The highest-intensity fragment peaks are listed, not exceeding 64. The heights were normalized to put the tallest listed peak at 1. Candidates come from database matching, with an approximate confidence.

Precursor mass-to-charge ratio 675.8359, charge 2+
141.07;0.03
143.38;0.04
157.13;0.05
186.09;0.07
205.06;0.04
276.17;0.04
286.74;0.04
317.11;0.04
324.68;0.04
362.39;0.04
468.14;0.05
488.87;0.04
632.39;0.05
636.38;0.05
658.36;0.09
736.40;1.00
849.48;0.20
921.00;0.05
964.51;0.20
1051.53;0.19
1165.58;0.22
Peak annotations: 736.40 -> y6 | 849.48 -> y7 | 964.51 -> y8 | 1051.53 -> y9 | 1165.58 -> y10 | 186.09 -> b2 | 317.11 -> internal-NSD
Possible sequences:
1. ANNSDLPSYITR	probable
2. ANNSDLPSYLTR	unlikely
I/L variants: identical fragment masses.
Modifications: none
Theoretical neutral mass: 1349.6575 Da
Precursor error: -0.2 ppm
Observed mass: 1349.657 Da
Residues the ladder does not order: A1-N2, P7-R12

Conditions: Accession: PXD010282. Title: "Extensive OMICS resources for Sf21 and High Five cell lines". The study's record names Spodoptera frugiperda and Trichoplusia ni. Recorded for this sample: strain: High Five; material: cells; extract: tryptic peptides, high pH reversed-phase prefractionated; method: MaxQuant Andromeda peak list, HCD FTMS. The enzyme used for digestion was trypsin. Multiply charged fragments may be listed at their singly charged m/z, since the data were charge-deconvoluted.